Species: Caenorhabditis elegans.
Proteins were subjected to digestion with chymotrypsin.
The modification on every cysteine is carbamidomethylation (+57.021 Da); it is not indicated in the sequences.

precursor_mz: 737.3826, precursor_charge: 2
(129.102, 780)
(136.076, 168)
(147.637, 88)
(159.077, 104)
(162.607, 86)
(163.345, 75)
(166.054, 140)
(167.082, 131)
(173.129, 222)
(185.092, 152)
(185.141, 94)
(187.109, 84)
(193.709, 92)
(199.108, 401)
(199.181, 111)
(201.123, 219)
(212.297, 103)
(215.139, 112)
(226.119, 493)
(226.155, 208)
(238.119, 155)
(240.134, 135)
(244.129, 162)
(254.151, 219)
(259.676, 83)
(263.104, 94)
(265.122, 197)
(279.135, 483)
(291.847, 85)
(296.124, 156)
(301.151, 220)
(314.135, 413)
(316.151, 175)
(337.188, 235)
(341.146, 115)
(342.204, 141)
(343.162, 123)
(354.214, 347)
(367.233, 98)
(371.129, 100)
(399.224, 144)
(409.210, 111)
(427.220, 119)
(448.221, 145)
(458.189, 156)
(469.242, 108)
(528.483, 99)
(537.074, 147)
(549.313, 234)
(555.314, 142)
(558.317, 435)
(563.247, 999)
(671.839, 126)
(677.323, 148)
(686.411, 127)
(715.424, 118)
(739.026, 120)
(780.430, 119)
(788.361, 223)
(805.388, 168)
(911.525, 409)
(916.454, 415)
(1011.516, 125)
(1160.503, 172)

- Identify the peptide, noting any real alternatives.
  KGDFDPQKPESLL (0.99)

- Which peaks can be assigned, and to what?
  {"y5": 558.32, "y6 +K": 686.41, "y8 +PQ": 911.53, "b3 +KGD": 301.15, "b4 +F": 448.22, "b5 +D": 563.25, "b7 +PQ": 788.36, "b8 +K": 916.45, "b12++": 671.84, "y7-NH3++": 399.22, "internal-PES-H2O": 296.12, "internal-PES": 314.14, "internal-DPQ": 341.15, "internal-PQK": 354.21, "internal-PESL": 427.22, "internal-DPQK": 469.24}

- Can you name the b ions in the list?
  b3, b4, b5, b7, b8 and b12.

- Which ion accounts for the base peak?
  Ion: b5. m/z: 563.247. Corresponds to the first 5 residues (KGDFD), charge 1+.

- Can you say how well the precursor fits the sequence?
  Theoretical m/z 737.3828; mass error -0.3 ppm.